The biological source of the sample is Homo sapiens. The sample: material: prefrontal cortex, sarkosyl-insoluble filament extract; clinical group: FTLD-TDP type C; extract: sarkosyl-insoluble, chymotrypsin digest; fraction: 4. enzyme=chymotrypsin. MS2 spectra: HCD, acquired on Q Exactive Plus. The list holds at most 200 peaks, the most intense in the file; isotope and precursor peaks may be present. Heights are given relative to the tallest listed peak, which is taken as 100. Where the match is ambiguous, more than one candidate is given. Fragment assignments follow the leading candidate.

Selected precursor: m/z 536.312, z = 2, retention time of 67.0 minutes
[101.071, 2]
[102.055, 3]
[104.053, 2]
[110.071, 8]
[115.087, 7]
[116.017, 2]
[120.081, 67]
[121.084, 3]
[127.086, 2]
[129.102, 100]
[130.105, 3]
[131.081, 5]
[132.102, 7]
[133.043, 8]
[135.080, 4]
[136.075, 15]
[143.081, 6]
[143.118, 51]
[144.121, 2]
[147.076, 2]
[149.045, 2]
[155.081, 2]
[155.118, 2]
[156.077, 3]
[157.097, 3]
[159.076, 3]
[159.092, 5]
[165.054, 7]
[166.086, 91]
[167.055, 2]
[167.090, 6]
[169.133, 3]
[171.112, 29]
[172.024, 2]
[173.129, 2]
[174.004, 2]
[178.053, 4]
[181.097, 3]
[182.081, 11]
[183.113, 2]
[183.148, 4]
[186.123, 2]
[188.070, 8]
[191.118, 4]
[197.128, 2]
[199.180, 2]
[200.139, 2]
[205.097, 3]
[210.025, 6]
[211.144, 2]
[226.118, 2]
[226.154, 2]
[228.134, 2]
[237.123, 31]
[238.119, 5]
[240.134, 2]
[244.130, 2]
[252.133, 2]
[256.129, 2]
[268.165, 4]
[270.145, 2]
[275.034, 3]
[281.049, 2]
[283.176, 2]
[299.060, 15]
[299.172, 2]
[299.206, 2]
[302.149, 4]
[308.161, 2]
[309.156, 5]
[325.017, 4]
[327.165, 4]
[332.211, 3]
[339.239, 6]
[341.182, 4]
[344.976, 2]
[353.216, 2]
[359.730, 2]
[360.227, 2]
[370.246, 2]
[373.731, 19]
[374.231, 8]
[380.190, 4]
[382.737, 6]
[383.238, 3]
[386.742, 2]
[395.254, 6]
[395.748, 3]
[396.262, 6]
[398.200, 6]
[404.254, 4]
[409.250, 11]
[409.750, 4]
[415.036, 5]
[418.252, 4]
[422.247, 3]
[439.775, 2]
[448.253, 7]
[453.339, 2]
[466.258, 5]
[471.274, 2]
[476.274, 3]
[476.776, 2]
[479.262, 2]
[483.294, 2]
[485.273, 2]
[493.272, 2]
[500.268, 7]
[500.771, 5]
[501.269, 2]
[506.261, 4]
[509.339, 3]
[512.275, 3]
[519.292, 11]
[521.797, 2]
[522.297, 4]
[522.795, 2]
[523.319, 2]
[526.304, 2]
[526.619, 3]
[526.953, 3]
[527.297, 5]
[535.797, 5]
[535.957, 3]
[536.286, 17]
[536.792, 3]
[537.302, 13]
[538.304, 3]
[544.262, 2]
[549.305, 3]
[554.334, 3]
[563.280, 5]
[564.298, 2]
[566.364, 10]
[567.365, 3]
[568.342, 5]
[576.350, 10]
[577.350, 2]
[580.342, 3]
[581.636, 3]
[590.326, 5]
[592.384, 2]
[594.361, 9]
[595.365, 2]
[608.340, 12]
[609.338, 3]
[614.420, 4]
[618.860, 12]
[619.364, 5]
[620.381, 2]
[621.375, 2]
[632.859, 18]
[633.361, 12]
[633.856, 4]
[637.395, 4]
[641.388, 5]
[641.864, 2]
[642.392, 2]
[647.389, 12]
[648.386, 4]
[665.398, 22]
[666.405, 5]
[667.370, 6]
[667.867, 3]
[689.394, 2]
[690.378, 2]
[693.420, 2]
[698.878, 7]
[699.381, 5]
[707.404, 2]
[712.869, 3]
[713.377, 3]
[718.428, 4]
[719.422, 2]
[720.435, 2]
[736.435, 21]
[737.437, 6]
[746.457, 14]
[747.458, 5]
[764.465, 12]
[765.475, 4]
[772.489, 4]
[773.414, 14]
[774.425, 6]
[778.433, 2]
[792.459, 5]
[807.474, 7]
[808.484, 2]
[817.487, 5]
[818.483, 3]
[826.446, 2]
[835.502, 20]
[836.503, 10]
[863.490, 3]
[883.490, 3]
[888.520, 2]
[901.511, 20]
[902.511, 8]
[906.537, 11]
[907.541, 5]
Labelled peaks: 166.086 y(1) | 120.081 F immonium | 143.118 a(2) | 237.123 y(2) | 171.112 b(2) | 835.502 b(9) | 901.511 y(9) | 373.731 b(8)-H2O^2+ | 746.457 b(8)-H2O | 773.414 y(8) | 537.302 PLGPTA internal | 764.465 b(8) | 409.250 b(9)-H2O^2+ | 906.537 b(10) | 566.364 b(6) | 836.503 b(9) iso1 | 374.231 b(8)-H2O^2+ iso1 | 902.511 y(9) iso1 | 115.087 AA-CO internal | 167.090 y(1) iso1 | 396.262 b(4) | 143.081 AA internal | 382.737 b(8)^2+ | 339.239 KPL internal | 747.458 b(8)-H2O iso1 | 817.487 b(9)-H2O | 238.119 GPT-H2O internal | 907.541 b(10) iso1 | 563.280 y(6) | 765.475 b(8) iso1 | 183.148 PL-CO internal | 327.165 GPTA internal | 418.252 b(9)^2+ | 409.750 b(9)-H2O^2+ iso1 | 341.182 PTAA internal | 506.261 y(5) | 268.165 PLG internal | 538.304 PLGPTA internal iso1 | 383.238 b(8)^2+ iso1 | 509.339 b(5) | 567.365 b(6) iso1 | 121.084 F immonium iso1 | 332.211 b(7)^2+ | 155.081 GP internal | 127.086 GP-CO internal | 256.129 GPT internal | 211.144 PL internal | 144.121 a(2) iso1 | 226.154 KP internal | 888.520 b(10)-H2O | 299.206 b(3) | 270.145 PTA internal | 252.133 PTA-H2O internal | 226.118 TAA-H2O internal | 308.161 y(3) | 244.130 TAA internal
Proposed sequence: AVKPLGPTAAF [confident, 99%]
PTMs: none; Molecular formula: C51H82N12O13; Calculated mass: 1070.6124 Da; Share of listed intensity explained: 45%; Taxon: Homo sapiens; Precursor neutral mass: 1070.609 Da; Order not shown by the fragments: A1-V2